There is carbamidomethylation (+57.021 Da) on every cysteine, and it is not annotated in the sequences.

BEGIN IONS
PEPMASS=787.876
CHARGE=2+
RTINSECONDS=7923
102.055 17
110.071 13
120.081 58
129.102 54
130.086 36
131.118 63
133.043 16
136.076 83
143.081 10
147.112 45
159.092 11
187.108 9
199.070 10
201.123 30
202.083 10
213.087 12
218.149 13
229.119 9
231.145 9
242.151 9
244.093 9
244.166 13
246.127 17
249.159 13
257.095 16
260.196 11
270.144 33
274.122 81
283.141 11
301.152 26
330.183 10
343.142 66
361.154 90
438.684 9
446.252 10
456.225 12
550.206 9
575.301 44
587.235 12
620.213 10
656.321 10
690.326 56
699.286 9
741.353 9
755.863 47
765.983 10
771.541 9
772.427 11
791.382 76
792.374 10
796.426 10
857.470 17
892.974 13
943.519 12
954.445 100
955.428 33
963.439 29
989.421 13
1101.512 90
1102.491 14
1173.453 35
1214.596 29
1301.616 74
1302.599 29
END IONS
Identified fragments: 954.45 y8; 361.15 b3; 1101.51 y9; 136.08 imm Y; 274.12 b2; 791.38 y7; 1301.62 y11; 343.14 b3-H2O; 120.08 imm F; 690.33 y6; 129.10 y1-H2O; 147.11 y1; 575.30 y5; 130.09 y1-NH3; 201.12 y2-NH3; 1214.60 y10; 102.06 imm E; 246.13 a2; 133.04 imm C(cam); 218.15 y2; 456.23 b4-H2O; 229.12 internal-EV
Best match: LCSLFYTN(+0.98)EEVAK
ID confidence: confident
Not ruled out: n/a
Formula: C70H107N15O24S; Intensity explained: 62%; Protein: Matrin-3 (MATR3, P43243); Protein positions: 805-817; Protein's organism: Homo sapiens; Precursor neutral mass: 1573.737 Da; Order not shown by the fragments: L1-C2, E9-V11

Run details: The analysed material came from Homo sapiens. Recorded for this sample: material: colorectal tissue, microdissected cells (FFPE); clinical group: cancer. The protein sample was treated with trypsin for digestion. Fragmented by HCD.